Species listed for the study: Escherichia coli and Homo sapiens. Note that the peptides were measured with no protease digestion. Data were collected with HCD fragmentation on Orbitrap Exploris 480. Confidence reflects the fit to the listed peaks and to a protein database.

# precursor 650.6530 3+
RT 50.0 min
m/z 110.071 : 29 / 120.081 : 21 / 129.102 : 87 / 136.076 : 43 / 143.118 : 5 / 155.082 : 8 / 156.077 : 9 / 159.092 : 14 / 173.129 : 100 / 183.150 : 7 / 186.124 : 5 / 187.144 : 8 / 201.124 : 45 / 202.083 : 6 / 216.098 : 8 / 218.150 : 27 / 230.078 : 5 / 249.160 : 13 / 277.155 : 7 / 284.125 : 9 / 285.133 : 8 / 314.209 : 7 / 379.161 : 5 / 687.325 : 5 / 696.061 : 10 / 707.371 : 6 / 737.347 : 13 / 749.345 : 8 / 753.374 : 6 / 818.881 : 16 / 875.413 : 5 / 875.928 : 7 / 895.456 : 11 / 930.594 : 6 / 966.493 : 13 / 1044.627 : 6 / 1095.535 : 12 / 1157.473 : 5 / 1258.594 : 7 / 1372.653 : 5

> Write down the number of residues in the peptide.
Peptide length = 17 residues.

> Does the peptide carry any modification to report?
None to report.

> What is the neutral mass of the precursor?
In daltons, 1948.937, from (m/z − 1.00728) × 3.

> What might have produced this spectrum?
SLIYTNYEAGKDDYVKA
Confidence: 99%

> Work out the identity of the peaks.
a2 = 173.129 | b2 = 201.124 | immonium Y = 136.076 | y2 = 218.150 | y14++ = 818.881 | y9 = 966.493 | int IY-CO = 249.160 | y13++ = 737.347 | y10 = 1095.535 | y8 = 895.456 | int TN = 216.098 | y11 = 1258.594 | b3 = 314.209 | int IY = 277.155 | int GK = 186.124 | y15++ = 875.413 | int YTN = 379.161 | y12 = 1372.653